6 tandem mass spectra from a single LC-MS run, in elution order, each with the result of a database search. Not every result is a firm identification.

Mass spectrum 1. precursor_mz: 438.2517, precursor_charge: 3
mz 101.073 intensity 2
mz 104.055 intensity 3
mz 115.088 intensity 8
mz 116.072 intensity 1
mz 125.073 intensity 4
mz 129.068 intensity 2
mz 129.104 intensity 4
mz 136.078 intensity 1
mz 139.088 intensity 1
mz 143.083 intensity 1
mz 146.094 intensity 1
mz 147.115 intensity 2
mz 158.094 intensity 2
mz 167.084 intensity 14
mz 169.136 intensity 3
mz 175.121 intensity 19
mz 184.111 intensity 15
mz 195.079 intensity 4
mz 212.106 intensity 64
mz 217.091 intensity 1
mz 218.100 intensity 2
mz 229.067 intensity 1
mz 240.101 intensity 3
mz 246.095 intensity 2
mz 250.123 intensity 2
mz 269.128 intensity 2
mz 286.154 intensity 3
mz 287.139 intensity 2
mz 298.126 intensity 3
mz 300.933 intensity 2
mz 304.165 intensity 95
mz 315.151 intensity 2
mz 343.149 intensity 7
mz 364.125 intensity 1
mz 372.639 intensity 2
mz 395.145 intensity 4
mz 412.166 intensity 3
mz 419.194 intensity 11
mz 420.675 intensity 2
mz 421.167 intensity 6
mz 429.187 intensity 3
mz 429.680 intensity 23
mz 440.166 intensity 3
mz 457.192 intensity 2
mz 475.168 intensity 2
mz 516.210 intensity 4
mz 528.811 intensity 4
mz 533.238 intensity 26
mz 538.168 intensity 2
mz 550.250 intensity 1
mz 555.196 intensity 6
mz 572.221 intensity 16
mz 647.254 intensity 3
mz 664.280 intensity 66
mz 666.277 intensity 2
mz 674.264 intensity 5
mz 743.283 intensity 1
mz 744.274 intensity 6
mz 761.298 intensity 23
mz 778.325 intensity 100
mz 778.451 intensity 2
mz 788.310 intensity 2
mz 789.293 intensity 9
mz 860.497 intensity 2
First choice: QQPVDQQTLKK, 90%
Modifications: none
Molecular formula: C56H97N17O19
Theoretical neutral mass: 1311.7147 Da
Cleavages seen: 3 of 10
Protein: Polysaccharide biosynthesis protein (KII88_04485, A0AB35FZ21)
Protein's organism: Leuconostoc gelidum
Fragment assignments: [(101.073, "a1"), (129.104, "y1-H2O"), (147.115, "y1"), (240.101, "b2-NH3"), (528.811, "y9++"), (860.497, "y7")]

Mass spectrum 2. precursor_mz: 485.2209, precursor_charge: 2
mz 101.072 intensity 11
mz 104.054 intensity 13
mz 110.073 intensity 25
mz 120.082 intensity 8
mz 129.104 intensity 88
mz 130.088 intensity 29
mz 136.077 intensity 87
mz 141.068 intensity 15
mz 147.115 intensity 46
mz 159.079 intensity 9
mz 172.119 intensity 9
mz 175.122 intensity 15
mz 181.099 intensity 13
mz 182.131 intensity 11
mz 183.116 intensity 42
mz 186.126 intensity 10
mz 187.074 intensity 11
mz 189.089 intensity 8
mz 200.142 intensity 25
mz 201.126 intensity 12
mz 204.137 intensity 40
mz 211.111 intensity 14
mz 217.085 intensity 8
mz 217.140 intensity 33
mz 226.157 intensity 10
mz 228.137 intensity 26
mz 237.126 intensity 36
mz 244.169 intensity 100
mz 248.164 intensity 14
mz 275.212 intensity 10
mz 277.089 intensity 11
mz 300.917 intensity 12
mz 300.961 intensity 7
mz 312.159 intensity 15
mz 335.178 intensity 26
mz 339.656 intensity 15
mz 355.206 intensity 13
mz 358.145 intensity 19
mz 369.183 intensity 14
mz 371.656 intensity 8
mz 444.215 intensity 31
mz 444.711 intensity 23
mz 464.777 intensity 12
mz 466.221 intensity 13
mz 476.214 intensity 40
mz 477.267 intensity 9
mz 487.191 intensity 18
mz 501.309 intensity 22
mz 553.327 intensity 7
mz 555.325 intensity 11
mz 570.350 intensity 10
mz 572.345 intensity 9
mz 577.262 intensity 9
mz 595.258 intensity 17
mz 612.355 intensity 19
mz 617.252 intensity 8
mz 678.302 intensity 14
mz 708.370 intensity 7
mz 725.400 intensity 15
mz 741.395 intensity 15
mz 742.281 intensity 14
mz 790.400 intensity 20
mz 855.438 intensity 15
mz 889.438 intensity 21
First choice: QVM(+15.99)EMMGK, 99%
Modifications: oxidation on M3
Molecular formula: C38H68N10O13S3
Theoretical neutral mass: 968.4129 Da
Cleavages seen: 5 of 7
Fragment assignments: [(101.072, "a1"), (104.054, "imm M"), (129.104, "y1-H2O"), (130.088, "y1-NH3"), (147.115, "y1"), (186.126, "y2-H2O"), (200.142, "a2"), (204.137, "y2"), (211.111, "b2-NH3"), (228.137, "b2"), (335.178, "y3"), (339.656, "y6-CH4SO++"), (358.145, "b3-NH3"), (371.656, "y6++"), (466.221, "y4"), (476.214, "precursor-H2O++"), (487.191, "b4-NH3"), (617.252, "b5-H2O"), (678.302, "y6-CH4SO")]

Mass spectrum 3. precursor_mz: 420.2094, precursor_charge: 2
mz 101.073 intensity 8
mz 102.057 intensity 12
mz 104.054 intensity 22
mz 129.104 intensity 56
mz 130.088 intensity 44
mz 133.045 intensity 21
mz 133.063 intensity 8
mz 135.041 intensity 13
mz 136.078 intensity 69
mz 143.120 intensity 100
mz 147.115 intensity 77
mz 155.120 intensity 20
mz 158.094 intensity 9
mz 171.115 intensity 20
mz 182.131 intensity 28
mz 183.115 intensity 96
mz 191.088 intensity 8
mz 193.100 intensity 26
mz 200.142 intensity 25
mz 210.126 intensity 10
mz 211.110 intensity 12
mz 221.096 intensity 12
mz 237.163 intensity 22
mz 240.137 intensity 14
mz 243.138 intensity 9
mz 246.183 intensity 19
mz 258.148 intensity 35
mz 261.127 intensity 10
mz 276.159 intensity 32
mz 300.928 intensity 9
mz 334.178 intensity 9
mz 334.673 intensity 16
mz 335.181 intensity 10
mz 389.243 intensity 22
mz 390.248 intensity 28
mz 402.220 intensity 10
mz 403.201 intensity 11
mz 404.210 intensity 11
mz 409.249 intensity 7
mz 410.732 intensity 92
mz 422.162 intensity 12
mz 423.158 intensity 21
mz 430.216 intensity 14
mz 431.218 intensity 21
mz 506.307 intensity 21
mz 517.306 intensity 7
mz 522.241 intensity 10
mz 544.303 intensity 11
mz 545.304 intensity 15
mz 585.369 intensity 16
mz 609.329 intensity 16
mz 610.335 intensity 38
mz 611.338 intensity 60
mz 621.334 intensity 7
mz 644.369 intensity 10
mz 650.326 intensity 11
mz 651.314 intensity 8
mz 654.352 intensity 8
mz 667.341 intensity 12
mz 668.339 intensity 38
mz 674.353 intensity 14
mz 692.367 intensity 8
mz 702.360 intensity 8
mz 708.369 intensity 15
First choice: MSVEM(+15.99)VK, 50% / M(+15.99)SVEMVK, 40%
The doubt is over which residue is modified.
Protein: HPr kinase/phosphorylase (hprK, A0AB35FYP4)
Protein's organism: Leuconostoc gelidum
Fragment assignments, taking the likeliest candidate: [(104.054, "imm M"), (130.088, "y1-NH3"), (147.115, "y1"), (191.088, "a2"), (246.183, "y2"), (621.334, "y5"), (708.369, "y6")]

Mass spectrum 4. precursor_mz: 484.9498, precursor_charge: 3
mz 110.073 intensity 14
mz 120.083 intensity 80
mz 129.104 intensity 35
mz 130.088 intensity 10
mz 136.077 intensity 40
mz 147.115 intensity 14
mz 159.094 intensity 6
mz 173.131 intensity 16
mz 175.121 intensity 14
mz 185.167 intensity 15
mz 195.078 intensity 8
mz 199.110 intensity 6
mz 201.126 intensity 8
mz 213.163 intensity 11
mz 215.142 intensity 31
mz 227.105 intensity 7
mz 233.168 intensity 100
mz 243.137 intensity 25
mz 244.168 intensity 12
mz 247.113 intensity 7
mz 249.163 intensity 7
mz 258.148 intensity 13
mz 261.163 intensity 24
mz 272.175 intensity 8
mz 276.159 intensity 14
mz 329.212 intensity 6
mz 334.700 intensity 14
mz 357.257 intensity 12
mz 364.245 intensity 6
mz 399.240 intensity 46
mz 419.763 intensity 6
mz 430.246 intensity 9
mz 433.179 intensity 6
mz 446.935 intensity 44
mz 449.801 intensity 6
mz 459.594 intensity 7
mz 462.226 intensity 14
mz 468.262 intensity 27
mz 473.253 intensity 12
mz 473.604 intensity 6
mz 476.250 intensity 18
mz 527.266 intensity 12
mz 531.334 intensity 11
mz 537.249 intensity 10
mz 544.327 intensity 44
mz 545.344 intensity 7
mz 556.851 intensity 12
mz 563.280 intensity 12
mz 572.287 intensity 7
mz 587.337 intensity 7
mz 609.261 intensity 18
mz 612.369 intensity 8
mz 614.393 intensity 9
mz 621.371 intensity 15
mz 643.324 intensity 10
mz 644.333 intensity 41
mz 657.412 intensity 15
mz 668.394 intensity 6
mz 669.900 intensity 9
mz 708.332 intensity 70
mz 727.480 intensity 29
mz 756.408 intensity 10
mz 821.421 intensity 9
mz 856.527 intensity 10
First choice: NPEVDKLIGSKPR, 90%
Modifications: none
Molecular formula: C63H109N19O20
Theoretical neutral mass: 1451.8096 Da
Cleavages seen: 8 of 12
Fragment assignments: [(175.121, "y1"), (195.078, "b2-NH3"), (272.175, "y2"), (329.212, "y6++"), (446.935, "y12+++"), (449.801, "y8++"), (544.327, "y5"), (556.851, "y10++"), (612.369, "y11-H2O++"), (621.371, "y11++"), (657.412, "y6"), (669.900, "y12++")]
Another precursor seems to contribute: FIVM(+15.99)ADEK (2+), giving y1 147.115, b2 261.163, y2 276.159, y4 462.226, y5 609.261, y6 708.332, y7 821.421

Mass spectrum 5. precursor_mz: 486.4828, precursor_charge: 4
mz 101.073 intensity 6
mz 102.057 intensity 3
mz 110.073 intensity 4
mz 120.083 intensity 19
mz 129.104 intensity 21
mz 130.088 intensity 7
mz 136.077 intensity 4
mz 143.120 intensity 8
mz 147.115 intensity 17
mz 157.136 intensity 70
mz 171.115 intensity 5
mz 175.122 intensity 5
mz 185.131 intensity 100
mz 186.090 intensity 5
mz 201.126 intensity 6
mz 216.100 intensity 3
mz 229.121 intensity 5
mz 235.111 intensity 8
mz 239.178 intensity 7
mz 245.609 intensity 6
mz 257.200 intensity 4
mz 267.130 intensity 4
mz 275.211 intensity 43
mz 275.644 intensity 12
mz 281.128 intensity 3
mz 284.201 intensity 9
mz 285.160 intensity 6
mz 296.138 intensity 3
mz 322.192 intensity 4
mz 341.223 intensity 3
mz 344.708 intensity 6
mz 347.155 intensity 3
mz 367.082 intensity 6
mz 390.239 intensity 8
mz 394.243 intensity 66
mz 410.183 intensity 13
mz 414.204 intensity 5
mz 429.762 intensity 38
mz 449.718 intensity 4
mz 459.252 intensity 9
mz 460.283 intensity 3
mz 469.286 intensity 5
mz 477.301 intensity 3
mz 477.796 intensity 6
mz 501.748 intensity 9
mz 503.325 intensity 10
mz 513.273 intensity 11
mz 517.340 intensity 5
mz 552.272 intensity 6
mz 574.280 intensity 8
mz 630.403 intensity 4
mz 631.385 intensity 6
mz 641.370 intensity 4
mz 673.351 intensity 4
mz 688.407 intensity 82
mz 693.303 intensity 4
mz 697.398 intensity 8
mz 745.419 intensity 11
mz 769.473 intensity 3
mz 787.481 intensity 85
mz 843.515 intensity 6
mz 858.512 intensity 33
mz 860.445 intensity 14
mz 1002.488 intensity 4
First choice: TGHNPADFTSQNVDHFR, 90%
Modifications: none
Molecular formula: C83H119N27O28
Theoretical neutral mass: 1941.8718 Da
Cleavages seen: 10 of 16
Fragment assignments: [(101.073, "imm Q"), (110.073, "imm H"), (120.083, "imm F"), (175.122, "y1"), (245.609, "b5-NH3++"), (281.128, "b6-NH3++"), (296.138, "b3"), (322.192, "y2"), (347.155, "b7++"), (410.183, "b4"), (449.718, "y7-NH3++"), (459.252, "y3"), (501.748, "y8++"), (552.272, "y9++"), (574.280, "y4"), (673.351, "y5"), (693.303, "b7"), (1002.488, "y8")]

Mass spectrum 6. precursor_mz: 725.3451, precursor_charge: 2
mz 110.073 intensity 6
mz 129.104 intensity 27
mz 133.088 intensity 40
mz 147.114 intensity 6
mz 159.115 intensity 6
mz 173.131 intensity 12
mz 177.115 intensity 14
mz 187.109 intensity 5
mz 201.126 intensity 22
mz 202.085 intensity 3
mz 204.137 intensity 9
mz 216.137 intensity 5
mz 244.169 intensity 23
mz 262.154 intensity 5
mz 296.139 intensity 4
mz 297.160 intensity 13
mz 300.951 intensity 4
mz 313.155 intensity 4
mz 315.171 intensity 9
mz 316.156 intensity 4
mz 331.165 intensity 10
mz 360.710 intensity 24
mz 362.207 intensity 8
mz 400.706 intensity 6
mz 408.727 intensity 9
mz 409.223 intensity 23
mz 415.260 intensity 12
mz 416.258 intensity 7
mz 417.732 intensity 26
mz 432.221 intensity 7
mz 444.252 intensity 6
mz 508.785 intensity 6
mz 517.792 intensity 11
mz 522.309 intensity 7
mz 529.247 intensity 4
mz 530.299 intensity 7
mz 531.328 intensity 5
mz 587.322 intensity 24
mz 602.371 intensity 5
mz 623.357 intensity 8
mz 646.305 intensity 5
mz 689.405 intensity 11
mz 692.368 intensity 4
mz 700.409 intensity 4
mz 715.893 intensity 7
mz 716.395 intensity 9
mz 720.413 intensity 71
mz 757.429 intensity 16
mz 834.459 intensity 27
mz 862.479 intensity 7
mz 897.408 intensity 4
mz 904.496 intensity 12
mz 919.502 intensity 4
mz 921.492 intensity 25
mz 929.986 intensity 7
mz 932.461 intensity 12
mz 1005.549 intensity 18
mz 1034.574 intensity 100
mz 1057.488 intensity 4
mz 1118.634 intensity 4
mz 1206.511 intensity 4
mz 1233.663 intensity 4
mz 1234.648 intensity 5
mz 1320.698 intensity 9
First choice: SAHGDYFELADPK, 90%
Modifications: none
Molecular formula: C65H92N16O22
Theoretical neutral mass: 1448.6572 Da
Cleavages seen: 4 of 12
Fragment assignments: [(110.073, "imm H"), (129.104, "y1-H2O"), (147.114, "y1"), (244.169, "y2"), (296.139, "b3"), (646.305, "y11++"), (1206.511, "b11")]
Another precursor seems to contribute: KSDITFGIGPAGTGK (2+), giving y2 204.137, b2 216.137, b3 331.165, y4 362.207, b4 444.252, y6 530.299, y7 587.322, b6 692.368, y8 700.409, y9 757.429, b8 862.479, y10 904.496, b9 919.502, y11 1005.549, y12 1118.634, y13 1233.663, y14 1320.698

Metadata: Sample details: material: bacterial cells; medium: meat simulation medium; time: exponential growth phase. The proteins were cleaved with trypsin. Recorded with HCD fragmentation (instrument: Q Exactive HF-X).